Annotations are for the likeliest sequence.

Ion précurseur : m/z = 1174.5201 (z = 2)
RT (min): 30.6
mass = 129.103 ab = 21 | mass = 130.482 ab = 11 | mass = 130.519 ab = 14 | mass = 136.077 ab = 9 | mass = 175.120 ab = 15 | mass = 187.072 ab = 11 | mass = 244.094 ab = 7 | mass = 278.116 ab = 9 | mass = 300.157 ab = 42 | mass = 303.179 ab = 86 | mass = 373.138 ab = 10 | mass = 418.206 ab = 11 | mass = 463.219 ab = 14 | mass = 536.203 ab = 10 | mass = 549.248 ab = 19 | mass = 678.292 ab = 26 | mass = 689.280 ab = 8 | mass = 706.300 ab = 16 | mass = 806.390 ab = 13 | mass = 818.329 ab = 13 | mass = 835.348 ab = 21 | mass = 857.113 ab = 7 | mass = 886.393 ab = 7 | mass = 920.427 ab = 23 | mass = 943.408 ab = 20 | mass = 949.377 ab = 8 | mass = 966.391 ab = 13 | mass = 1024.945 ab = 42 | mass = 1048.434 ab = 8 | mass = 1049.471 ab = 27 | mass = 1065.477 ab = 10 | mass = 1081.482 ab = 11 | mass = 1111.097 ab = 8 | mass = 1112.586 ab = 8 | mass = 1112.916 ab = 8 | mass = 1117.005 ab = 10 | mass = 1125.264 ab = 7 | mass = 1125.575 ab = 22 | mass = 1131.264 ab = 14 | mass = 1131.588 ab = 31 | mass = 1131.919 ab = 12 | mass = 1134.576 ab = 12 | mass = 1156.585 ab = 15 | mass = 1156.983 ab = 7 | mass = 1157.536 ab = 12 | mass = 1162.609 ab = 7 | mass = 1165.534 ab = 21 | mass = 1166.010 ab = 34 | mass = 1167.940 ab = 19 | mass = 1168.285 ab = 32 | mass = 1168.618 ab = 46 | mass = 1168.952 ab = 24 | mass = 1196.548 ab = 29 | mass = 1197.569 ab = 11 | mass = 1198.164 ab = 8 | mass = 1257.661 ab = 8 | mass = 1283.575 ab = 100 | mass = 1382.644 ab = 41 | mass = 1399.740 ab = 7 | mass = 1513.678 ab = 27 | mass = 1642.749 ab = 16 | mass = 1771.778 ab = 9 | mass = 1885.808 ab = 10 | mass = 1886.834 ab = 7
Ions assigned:
175.120: y1
303.179: y2
418.206: y3
549.248: y4
678.292: y5
806.390: y6
920.427: y7
1049.471: y8
1196.548: y9
1283.575: y10
1382.644: y11
1513.678: y12
1642.749: y13
1771.778: y14
886.393: y14(2+)
1885.808: y15
943.408: y15(2+)
1024.945: y16(2+)
1081.482: y17(2+)
1117.005: y18(2+)
187.072: b2
300.157: b3
463.219: b4
706.300: b6
835.348: b7
966.391: b8
689.280: b6-NH3
818.329: b7-NH3
949.377: b8-NH3
1048.434: b9-NH3
1166.010: p-NH3(2+)
244.094: int NE
278.116: int YN
373.138: int NEE
536.203: int YNEE
136.077: Y immonium
Candidate sequences:
1) DAIYNEEMVSFENKEMDQR (99%)
PTMs: none; Elemental formula: C98H150N26O37S2; Mass error: +6.8 ppm; Share of listed intensity explained: 65%; Backbone bonds with an ion: 18 of 18; Protein match: Argininosuccinate synthase (argG, P61527); Protein's organism: Methanococcus maripaludis; Neutral mass: 2347.026 Da

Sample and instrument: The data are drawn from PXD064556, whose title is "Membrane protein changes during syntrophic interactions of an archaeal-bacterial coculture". Species in the dataset: Nitratidesulfovibrio vulgaris str. Hildenborough and Methanococcus maripaludis S2. The sample: material: whole cells; medium: CCMA medium, anaerobic, 37 °C; time: stationary phase. The digestion used trypsin. Acquisition: HCD on Orbitrap Exploris 480.